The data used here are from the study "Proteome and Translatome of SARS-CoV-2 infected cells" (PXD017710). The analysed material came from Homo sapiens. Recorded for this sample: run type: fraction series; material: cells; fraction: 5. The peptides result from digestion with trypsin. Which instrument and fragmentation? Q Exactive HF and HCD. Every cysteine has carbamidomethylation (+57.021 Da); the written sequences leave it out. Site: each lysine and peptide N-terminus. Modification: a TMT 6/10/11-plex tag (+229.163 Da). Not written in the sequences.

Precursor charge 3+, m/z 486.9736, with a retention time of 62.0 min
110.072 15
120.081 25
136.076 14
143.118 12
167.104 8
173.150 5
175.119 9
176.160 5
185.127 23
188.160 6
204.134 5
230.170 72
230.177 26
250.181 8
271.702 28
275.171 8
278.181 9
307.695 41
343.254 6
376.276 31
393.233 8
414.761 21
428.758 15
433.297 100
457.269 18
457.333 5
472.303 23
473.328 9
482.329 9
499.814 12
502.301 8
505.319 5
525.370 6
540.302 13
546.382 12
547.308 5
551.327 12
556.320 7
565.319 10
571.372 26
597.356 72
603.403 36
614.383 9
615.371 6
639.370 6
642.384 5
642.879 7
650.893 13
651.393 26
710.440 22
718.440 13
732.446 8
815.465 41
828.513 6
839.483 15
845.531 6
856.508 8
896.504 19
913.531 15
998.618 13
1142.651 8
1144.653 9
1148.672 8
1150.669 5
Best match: LRDLEGIGK
How sure: 99%
Monoisotopic mass: 1457.8972 Da
Error: +1.2 ppm
Explained intensity: 50%
Backbone bonds with an ion: 8 of 8
Protein's organism: Homo sapiens
Precursor neutral mass: 1457.899 Da
What each peak is: 376.276: y1, 433.297: y2, 546.382: y3, 603.403: y4, 732.446: y5, 845.531: y6, 343.254: b1, 250.181: b2²⁺, 614.383: b3, 307.695: b3²⁺, 856.508: b5, 428.758: b5²⁺, 913.531: b6, 457.269: b6²⁺, 482.329: b2-NH3, 597.356: b3-NH3, 710.440: b4-NH3, 839.483: b5-NH3, 896.504: b6-NH3, 828.513: a5, 230.170: whole tag